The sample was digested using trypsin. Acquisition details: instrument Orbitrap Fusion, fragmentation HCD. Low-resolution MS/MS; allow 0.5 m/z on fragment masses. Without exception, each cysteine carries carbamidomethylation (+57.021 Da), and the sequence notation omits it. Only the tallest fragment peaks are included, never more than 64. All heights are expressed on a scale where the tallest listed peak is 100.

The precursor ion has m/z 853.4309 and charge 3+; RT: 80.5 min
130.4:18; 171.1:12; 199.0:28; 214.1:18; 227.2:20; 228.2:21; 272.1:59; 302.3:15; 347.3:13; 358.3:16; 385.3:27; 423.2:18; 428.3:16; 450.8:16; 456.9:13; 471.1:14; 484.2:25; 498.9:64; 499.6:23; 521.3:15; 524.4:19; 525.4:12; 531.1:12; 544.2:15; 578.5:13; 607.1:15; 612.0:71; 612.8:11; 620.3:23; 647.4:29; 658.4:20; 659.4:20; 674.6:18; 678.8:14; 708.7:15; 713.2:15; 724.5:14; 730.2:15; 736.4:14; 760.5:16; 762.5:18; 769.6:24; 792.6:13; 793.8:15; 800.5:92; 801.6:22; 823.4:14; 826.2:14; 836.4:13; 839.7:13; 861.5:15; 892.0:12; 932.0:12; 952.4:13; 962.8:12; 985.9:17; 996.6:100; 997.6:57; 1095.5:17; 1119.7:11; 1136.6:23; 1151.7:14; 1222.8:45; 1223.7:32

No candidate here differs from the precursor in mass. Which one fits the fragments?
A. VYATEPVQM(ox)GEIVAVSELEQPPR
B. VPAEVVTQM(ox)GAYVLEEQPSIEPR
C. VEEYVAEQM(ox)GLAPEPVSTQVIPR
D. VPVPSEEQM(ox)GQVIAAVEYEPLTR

It's C: VEEYVAEQM(ox)GLAPEPVSTQVIPR.

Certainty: 99%
Fragment assignments: 272.1 [y2] | 358.3 [b3] | 385.3 [y3] | 484.2 [y4] | 498.9 [y9^2+] | 521.3 [b4] | 612.0 [y11^2+] | 620.3 [b5] | 647.4 [y12^2+] | 800.5 [y7] | 801.6 [y7 isotope] | 996.6 [y9] | 997.6 [y9 isotope] | 1095.5 [b9] | 1222.8 [y11] | 1223.7 [y11 isotope]